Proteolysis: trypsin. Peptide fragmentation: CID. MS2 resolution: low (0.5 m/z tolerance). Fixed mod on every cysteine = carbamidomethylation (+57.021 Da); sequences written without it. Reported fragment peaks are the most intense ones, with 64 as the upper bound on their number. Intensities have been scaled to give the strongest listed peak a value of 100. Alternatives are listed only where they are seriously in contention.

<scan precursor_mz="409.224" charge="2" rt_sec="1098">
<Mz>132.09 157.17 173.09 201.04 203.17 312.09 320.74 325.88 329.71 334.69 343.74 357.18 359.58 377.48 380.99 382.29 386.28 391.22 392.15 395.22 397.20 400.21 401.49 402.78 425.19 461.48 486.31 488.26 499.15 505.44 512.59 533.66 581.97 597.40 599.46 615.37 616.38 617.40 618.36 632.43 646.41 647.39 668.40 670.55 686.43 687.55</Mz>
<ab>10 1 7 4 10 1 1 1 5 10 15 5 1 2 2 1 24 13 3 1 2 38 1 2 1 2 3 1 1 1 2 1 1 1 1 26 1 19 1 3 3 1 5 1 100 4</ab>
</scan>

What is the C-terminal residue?
Residue: leucine or isoleucine (L/I).

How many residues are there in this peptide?
Number of residues: 7.

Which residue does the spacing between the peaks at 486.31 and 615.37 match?
Difference 129.06, in line with glutamate (E) (residue mass 129.04).

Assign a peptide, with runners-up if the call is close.
SLREEAL
Confidence: secure, 98%
Close rivals: nothing close

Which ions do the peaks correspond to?
- y1, 132.09
- a2, 173.09
- b2, 201.04
- y2, 203.17
- b6-H2O^2, 334.69
- b6^2, 343.74
- b3, 357.18
- prec-H2O^2, 400.21
- b4, 486.31
- b5, 615.37
- b5 iso1, 616.38
- y5, 617.40
- y5 iso1, 618.36
- b6-H2O, 668.40
- b6, 686.43
- b6 iso1, 687.55